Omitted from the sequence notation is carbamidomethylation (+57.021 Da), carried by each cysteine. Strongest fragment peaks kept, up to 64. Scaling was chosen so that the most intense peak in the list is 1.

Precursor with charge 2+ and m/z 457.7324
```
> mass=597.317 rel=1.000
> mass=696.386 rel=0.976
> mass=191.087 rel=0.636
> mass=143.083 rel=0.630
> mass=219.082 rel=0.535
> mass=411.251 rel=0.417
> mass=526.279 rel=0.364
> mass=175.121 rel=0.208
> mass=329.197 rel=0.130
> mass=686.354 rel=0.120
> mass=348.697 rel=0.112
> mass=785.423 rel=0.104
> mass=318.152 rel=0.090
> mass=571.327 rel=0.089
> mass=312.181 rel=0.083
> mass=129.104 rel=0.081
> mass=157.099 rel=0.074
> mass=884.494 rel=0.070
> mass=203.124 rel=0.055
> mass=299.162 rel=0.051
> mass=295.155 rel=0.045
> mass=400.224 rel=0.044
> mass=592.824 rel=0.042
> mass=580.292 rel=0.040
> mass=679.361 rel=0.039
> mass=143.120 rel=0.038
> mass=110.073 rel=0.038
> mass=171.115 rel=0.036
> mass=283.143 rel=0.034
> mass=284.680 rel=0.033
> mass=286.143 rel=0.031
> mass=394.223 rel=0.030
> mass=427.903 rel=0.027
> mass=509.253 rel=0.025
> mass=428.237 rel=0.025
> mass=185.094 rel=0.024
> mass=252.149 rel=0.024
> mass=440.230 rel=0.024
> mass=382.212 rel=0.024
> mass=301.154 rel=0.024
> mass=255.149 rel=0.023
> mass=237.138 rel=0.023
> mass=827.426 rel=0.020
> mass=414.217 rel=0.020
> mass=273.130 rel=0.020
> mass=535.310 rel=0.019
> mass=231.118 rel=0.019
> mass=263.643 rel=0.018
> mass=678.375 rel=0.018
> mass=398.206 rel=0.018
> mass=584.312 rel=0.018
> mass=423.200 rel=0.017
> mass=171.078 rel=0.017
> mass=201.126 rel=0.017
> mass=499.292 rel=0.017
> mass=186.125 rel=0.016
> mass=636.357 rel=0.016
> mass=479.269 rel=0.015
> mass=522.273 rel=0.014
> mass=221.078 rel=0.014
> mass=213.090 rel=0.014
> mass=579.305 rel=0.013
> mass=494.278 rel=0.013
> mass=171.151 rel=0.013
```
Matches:
* SMVADVHR (very high)
Modified residues: none
Formula: C37H63N13O12S
Error: +6.8 ppm
Intensity explained: 72%
Observed mass: 913.450 Da
Ions assigned:
```
> mass=597.317 rel=1.000 assignment=y5
> mass=696.386 rel=0.976 assignment=y6
> mass=191.087 rel=0.636 assignment=a2
> mass=143.083 rel=0.630 assignment=unassigned
> mass=219.082 rel=0.535 assignment=b2
> mass=411.251 rel=0.417 assignment=y3
> mass=526.279 rel=0.364 assignment=y4
> mass=175.121 rel=0.208 assignment=y1
> mass=329.197 rel=0.130 assignment=unassigned
> mass=686.354 rel=0.120 assignment=unassigned
> mass=348.697 rel=0.112 assignment=y6^2
> mass=785.423 rel=0.104 assignment=unassigned
> mass=318.152 rel=0.090 assignment=b3
> mass=571.327 rel=0.089 assignment=unassigned
> mass=312.181 rel=0.083 assignment=y2
> mass=129.104 rel=0.081 assignment=unassigned
> mass=157.099 rel=0.074 assignment=unassigned
> mass=884.494 rel=0.070 assignment=unassigned
> mass=203.124 rel=0.055 assignment=internal MV-28
> mass=299.162 rel=0.051 assignment=y5^2
> mass=295.155 rel=0.045 assignment=y2-17
> mass=400.224 rel=0.044 assignment=unassigned
> mass=592.824 rel=0.042 assignment=unassigned
> mass=580.292 rel=0.040 assignment=y5-17
> mass=679.361 rel=0.039 assignment=y6-17
> mass=143.120 rel=0.038 assignment=internal VA-28
> mass=110.073 rel=0.038 assignment=Imm-H
> mass=171.115 rel=0.036 assignment=internal VA
> mass=283.143 rel=0.034 assignment=unassigned
> mass=284.680 rel=0.033 assignment=unassigned
> mass=286.143 rel=0.031 assignment=internal VAD
> mass=394.223 rel=0.030 assignment=y3-17
> mass=427.903 rel=0.027 assignment=unassigned
> mass=509.253 rel=0.025 assignment=y4-17
> mass=428.237 rel=0.025 assignment=unassigned
> mass=185.094 rel=0.024 assignment=unassigned
> mass=252.149 rel=0.024 assignment=unassigned
> mass=440.230 rel=0.024 assignment=unassigned
> mass=382.212 rel=0.024 assignment=unassigned
> mass=301.154 rel=0.024 assignment=unassigned
> mass=255.149 rel=0.023 assignment=unassigned
> mass=237.138 rel=0.023 assignment=internal VH
> mass=827.426 rel=0.020 assignment=y7
> mass=414.217 rel=0.020 assignment=y7^2
> mass=273.130 rel=0.020 assignment=unassigned
> mass=535.310 rel=0.019 assignment=unassigned
> mass=231.118 rel=0.019 assignment=internal MV
> mass=263.643 rel=0.018 assignment=y4^2
> mass=678.375 rel=0.018 assignment=y6-18
> mass=398.206 rel=0.018 assignment=unassigned
> mass=584.312 rel=0.018 assignment=unassigned
> mass=423.200 rel=0.017 assignment=unassigned
> mass=171.078 rel=0.017 assignment=unassigned
> mass=201.126 rel=0.017 assignment=unassigned
> mass=499.292 rel=0.017 assignment=unassigned
> mass=186.125 rel=0.016 assignment=unassigned
> mass=636.357 rel=0.016 assignment=unassigned
> mass=479.269 rel=0.015 assignment=unassigned
> mass=522.273 rel=0.014 assignment=unassigned
> mass=221.078 rel=0.014 assignment=unassigned
> mass=213.090 rel=0.014 assignment=unassigned
> mass=579.305 rel=0.013 assignment=y5-18
> mass=494.278 rel=0.013 assignment=unassigned
> mass=171.151 rel=0.013 assignment=unassigned
```

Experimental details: In terms of species, the sample is from Homo sapiens. The method of fragmentation was HCD.